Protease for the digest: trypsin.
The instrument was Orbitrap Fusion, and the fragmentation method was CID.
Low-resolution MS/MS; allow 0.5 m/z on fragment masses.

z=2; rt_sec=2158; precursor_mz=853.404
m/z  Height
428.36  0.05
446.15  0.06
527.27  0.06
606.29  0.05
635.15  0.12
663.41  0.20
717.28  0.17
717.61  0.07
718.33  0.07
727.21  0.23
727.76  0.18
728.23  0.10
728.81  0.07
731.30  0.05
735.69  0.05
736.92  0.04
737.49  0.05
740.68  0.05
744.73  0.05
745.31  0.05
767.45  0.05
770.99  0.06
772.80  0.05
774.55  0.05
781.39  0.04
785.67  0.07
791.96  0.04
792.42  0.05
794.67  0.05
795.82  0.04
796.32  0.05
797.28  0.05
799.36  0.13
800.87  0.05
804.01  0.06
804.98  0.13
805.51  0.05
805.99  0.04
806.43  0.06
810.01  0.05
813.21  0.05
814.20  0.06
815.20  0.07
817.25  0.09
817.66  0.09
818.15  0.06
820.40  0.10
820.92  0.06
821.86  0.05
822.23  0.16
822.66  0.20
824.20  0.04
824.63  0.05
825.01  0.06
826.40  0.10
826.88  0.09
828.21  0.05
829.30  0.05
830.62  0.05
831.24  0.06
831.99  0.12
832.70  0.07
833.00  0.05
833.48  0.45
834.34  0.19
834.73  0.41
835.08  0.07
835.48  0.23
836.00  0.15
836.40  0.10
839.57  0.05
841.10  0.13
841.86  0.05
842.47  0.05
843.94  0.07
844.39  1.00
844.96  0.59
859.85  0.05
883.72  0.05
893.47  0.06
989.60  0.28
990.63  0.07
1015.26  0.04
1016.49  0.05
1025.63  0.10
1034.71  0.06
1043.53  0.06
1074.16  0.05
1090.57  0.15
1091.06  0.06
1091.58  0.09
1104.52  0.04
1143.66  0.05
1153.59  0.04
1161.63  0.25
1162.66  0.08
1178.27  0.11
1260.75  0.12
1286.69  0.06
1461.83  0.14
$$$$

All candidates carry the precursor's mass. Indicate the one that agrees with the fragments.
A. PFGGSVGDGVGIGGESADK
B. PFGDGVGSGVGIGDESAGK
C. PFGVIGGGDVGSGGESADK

Option A. How many b and y ions match? 15 for A, 10 for B and 8 for C.

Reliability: 99%
Identified fragments: y6+ 606.29, y7+ 663.41, y9+ 833.48, y11+ 989.60, y12+ 1104.52, y13+ 1161.63, y14+ 1260.75, y17+ 1461.83, y18++ 804.98, b8+ 717.28, b9+ 774.55, b12+ 1043.53, b15+ 1286.69, y13-H2O+ 1143.66, b5-H2O+ 428.36, b6-H2O+ 527.27, b12-H2O+ 1025.63, p-H2O++ 844.39, y9+ M+1 834.34, y11+ M+1 990.63, y13+ M+1 1162.66